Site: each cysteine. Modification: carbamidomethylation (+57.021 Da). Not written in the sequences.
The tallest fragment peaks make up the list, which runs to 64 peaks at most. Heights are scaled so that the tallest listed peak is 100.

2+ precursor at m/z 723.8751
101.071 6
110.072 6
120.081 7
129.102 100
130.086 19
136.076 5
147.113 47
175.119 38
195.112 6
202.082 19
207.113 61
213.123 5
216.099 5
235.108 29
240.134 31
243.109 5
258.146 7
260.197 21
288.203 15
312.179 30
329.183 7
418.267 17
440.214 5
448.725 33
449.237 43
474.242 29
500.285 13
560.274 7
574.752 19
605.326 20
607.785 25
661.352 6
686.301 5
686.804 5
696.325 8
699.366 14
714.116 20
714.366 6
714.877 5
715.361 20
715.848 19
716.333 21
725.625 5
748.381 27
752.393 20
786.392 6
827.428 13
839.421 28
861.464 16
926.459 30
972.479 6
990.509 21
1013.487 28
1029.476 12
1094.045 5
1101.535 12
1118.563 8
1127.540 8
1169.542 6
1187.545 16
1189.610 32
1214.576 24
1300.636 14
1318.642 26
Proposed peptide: KEAQELSQN(+0.98)SAIK - strong, 90%; alternatively KEAQELSQ(+0.98)NSAIK - very weak, 5%
Molecular formula: C60H103N17O24; Precursor error: -0.4 ppm; Share of listed intensity explained: 46%; Bonds covered: 10 of 12; Precursor neutral mass: 1445.736 Da
Interpreted peaks (first sequence): immonium Q at 101.071, y1-H2O at 129.102, y1-NH3 at 130.086, y1 at 147.113, b2-H2O at 240.134, b2 at 258.146, y2 at 260.197, b3 at 329.183, y4 at 418.267, b4-NH3 at 440.214, b8-H2O++ at 448.725, y6 at 661.352, b6 at 699.366, p-H2O++ at 714.877, p-NH3++ at 715.361, y7 at 748.381, b7 at 786.392, y8 at 861.464, y9 at 990.509, b9 at 1029.476, y10-NH3 at 1101.535, y10 at 1118.563, b11-H2O at 1169.542, b11 at 1187.545, y11 at 1189.610, b12 at 1300.636, y12 at 1318.642
Probable second peptide in the scan: SFSNSSSFGVHHR [z=2] - y1 at 175.119, b2 at 235.108, y2 at 312.179, y3 at 449.237, y5 at 605.326, y6 at 752.393, y7 at 839.421, y8 at 926.459, y9 at 1013.487

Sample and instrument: The sample was prepared from Homo sapiens. Experimental condition: method: label-free. enzyme=trypsin. Method used for fragmentation: HCD.